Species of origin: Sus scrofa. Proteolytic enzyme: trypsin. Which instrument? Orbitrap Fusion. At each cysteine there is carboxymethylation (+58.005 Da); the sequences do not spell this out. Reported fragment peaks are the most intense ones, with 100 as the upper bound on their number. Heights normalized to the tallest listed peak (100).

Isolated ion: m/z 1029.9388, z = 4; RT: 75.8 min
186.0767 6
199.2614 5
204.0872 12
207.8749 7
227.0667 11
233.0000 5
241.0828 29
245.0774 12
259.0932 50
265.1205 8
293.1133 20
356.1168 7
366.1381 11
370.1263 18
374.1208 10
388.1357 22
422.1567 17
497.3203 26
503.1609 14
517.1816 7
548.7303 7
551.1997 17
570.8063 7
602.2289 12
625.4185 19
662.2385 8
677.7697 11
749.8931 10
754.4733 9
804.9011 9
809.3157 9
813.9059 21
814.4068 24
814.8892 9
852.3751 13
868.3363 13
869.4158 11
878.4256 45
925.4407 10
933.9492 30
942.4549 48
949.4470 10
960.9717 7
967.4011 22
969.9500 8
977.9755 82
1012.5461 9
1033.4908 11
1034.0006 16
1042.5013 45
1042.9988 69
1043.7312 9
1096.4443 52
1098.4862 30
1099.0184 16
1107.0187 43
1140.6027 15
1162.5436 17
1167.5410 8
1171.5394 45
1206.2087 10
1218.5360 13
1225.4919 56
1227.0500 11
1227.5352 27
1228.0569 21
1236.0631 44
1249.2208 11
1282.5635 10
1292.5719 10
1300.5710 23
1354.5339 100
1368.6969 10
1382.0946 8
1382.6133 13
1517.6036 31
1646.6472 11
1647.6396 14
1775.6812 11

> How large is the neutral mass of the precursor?
4115.726 Da; that is (m/z − 1.00728) times 4.

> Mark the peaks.
497.32 -> y4, 625.42 -> y5 +K, 1012.55 -> y8 +EEE, 1140.60 -> y9 +Q, 570.81 -> y9^2, 813.91 -> y13^2, 878.43 -> y14^2 +E, 942.45 -> y15^2 +Q, 977.98 -> y16^2 +A, 1042.50 -> y17^2 +E, 1107.02 -> y18^2 +E, 1171.54 -> y19^2 +E, 1236.06 -> y20^2 +E, 1300.57 -> y21^2 +E, 245.08 -> b2 +(ac)-SD, 374.12 -> b3 +E, 503.16 -> b4 +E, 602.23 -> b5 +V, 868.34 -> b7 +EH, 967.40 -> b8 +V, 1096.44 -> b9 +E, 548.73 -> b9^2, 1225.49 -> b10 +E, 1354.53 -> b11 +E, 677.77 -> b11^2, 1517.60 -> b12 +Y, 1646.65 -> b13 +E, 1775.68 -> b14 +E, 804.90 -> y13-H2O^2, 869.42 -> y14-H2O^2, 933.95 -> y15-NH3^2, 1033.49 -> y17-H2O^2, 1162.54 -> y19-H2O^2, 1227.05 -> y20-H2O^2, 1227.54 -> y20-NH3^2, 227.07 -> b2-H2O, 241.08 -> internal EE-H2O, 259.09 -> internal EE, 265.12 -> internal EY-CO, 293.11 -> internal EY, 370.13 -> internal EEE-H2O, 388.14 -> internal EEE, 422.16 -> internal EEY, 517.18 -> internal EEEE, 551.20 -> internal EEEY, 814.41 -> y13^2 isotope, 1034.00 -> y17-H2O^2 isotope, 1043.00 -> y17^2 isotope, 1647.64 -> b13 isotope

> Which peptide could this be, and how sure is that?
(ac)-SDEEVEHVEEEYEEEEEAQEEEEVQEEEKPRPK
Confidence in the match: almost certain, 99%